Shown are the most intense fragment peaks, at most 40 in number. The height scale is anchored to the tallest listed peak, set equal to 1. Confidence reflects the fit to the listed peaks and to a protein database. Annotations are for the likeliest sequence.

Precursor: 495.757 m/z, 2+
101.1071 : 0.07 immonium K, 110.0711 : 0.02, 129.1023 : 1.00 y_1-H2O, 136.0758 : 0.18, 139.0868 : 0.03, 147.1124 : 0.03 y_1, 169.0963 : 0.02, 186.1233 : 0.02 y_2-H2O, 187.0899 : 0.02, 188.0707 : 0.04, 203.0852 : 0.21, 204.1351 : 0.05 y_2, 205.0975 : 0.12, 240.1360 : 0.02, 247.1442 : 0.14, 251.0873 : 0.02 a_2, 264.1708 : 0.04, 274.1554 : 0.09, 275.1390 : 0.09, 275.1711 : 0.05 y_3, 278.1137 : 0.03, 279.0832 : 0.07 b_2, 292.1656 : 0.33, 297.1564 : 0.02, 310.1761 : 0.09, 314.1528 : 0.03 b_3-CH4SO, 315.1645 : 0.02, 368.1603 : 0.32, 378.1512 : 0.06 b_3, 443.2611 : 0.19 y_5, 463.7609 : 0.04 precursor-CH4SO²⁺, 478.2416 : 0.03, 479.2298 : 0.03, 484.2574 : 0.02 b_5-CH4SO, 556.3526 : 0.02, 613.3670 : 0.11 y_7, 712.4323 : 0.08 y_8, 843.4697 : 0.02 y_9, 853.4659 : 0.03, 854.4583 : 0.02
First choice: M[Oxidation]MVGLPAAGK (confidence 0.90); MM[Oxidation]VGLPAAGK (confidence 0.10)
Modifications: oxidation on M1; Calculated monoisotopic mass: 989.5038 Da; Intensity explained: 48%; Backbone bonds with an ion: 7 of 9; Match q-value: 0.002; Protein match: Heterogeneous nuclear ribonucleoprotein U-like protein 1 (HNRNPUL1, Q9BUJ2); Residues: 425-434; Measured neutral mass: 989.499 Da; Cleavage: one end was not made by the enzyme; Residues the ladder does not order: G4-L5, P6-A7

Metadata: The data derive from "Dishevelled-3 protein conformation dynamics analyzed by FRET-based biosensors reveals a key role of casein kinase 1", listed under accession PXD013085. Species: Homo sapiens. Sample details: strain: HEK293; material: immunoprecipitated FLAG-DVL3 gel band from cells; genotype: FLAG-DVL3 overexpression; extract: in-gel trypsin/chymotrypsin digest, unenriched; method: nanoLC-MS/MS DDA HCD, 65 min gradient. The protease here was trypsin. MS/MS fragmentation: HCD.